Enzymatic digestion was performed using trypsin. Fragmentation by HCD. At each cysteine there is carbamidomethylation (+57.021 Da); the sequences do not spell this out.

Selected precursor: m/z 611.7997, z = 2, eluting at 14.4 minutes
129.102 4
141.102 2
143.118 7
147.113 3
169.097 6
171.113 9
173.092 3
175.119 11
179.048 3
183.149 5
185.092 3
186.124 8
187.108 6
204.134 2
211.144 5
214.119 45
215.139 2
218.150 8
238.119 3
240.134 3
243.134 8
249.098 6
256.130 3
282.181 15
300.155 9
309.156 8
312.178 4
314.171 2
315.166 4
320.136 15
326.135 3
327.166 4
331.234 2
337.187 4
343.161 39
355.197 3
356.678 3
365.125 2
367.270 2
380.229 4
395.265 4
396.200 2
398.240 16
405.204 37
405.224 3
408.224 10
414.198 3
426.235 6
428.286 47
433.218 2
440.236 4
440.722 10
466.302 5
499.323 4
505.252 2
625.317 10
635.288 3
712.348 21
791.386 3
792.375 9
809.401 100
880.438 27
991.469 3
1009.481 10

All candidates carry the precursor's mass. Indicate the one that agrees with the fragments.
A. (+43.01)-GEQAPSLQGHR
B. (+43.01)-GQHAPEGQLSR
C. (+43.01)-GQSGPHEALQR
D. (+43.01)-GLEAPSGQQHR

Option: D; peptide: (+43.01)-GLEAPSGQQHR. Matching b and y ions: 2 for A, 1 for B, 1 for C and 14 for D.

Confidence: high
Matched peaks:
mz,ion
175.12,y1
312.18,y2
440.24,y3
625.32,y5
712.35,y6
356.68,y6 2+
809.40,y7
405.20,y7 2+
880.44,y8
440.72,y8 2+
1009.48,y9
214.12,b2
343.16,b3
414.20,b4
791.39,y7-H2O
792.38,y7-NH3
396.20,y7-H2O 2+
991.47,y9-H2O
186.12,a2
315.17,a3
141.10,int. AP-CO
169.10,int. AP
185.09,int. PS
215.14,int. LE-CO
238.12,int. APS-H2O
243.13,int. LE
256.13,int. APS
314.17,int. LEA
635.29,int. PSGQQH